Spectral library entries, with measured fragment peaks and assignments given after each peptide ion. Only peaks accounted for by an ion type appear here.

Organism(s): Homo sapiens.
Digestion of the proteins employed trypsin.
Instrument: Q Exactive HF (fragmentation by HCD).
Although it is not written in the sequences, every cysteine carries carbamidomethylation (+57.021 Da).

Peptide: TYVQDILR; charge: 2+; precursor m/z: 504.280
(101.0715 109) (Imm-Q)
(136.0758 704) (Imm-Y)
(175.1190 289) (y1)
(228.1348 26) (int(VQ))
(237.1235 1000) (a2)
(265.1181 332) (b2)
(271.1768 35) (y2-NH3)
(288.2026 35) (y2)
(343.1613 30) (int(VQD))
(401.2876 150) (y3)
(516.3149 142) (y4)
(627.3492 36) (y5-NH3)
(644.3729 329) (y5)
(743.4425 499) (y6)
Confidence: 99%

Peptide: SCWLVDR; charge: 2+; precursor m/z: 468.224
(133.0434 70) (Imm-C(cam))
(158.0926 55) (y1-NH3)
(159.0918 517) (Imm-W)
(175.1190 886) (y1)
(220.0750 163) (a2)
(248.0703 480) (b2)
(273.1193 72) (y2-NH3)
(290.1457 61) (y2)
(372.1876 70) (y3-NH3)
(389.2142 261) (y3)
(502.2978 616) (y4)
(688.3779 1000) (y5)
Confidence: 98%

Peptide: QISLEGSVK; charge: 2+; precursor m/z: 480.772
(101.0714 109) (a1)
(102.0555 85) (Imm-E)
(129.1024 446) (y1-H2O)
(130.0864 448) (y1-NH3)
(147.1129 593) (y1)
(173.1286 640) (int(IS-CO))
(183.1128 134) (int(IS-H2O))
(187.1080 72) (y4-NH3++)
(201.1234 388) (int(IS))
(214.1551 639) (a2)
(224.1395 203) (b2-H2O)
(225.1232 115) (b2-NH3)
(242.1504 78) (b2)
(246.1808 207) (y2)
(311.1711 96) (b3-H2O)
(312.1553 97) (b3-NH3)
(333.2128 115) (y3)
(372.2239 358) (y4-H2O)
(390.2345 535) (y4)
(471.7667 404) (precursor-H2O++)
(501.2669 214) (y5-H2O)
(519.2778 663) (y5)
(553.2987 76) (b5-H2O)
(610.3195 69) (b6-H2O)
(632.3618 226) (y6)
(697.3510 184) (b7-H2O)
(701.3847 106) (y7-H2O)
(719.3942 1000) (y7)
Confidence: 99%

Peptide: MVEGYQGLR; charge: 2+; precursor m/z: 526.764
(101.0717 57) (Imm-Q)
(102.0555 56) (Imm-E)
(104.0534 283) (Imm-M)
(136.0758 225) (Imm-Y)
(158.0927 72) (y1-NH3)
(175.1190 163) (y1)
(193.0975 190) (int(GY-CO))
(201.1238 66) (int(VE-CO))
(203.1214 1000) (a2)
(221.0921 163) (int(GY))
(229.1187 57) (int(VE))
(231.1163 179) (b2)
(345.2244 80) (y3)
(349.1493 49) (int(GYQ))
(456.2568 59) (y4-NH3)
(473.2837 57) (y4)
(636.3453 21) (y5)
(693.3679 387) (y6)
(804.3996 93) (y7-H2O)
(822.4110 780) (y7)
(921.4825 135) (y8)
Confidence: 99%

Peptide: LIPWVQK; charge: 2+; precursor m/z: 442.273
(101.0714 19) (Imm-Q)
(129.1025 202) (y1-H2O)
(130.0864 81) (y1-NH3)
(147.1128 126) (y1)
(159.0919 33) (Imm-W)
(199.1807 1000) (a2)
(227.1758 130) (b2)
(228.1349 105) (int(VQ))
(256.1446 233) (int(PW-CO))
(257.1606 156) (y2-H2O)
(258.1451 215) (y2-NH3)
(258.1595 40) (int(WV-CO))
(275.1711 205) (y2)
(284.1393 658) (int(PW))
(286.1556 28) (int(WV))
(329.1897 370) (y5++)
(374.2395 341) (y3)
(383.2076 337) (int(PWV))
(414.2130 28) (int(WVQ))
(511.2666 99) (int(PWVQ))
(560.3196 212) (y4)
(657.3725 520) (y5)
Confidence: 98%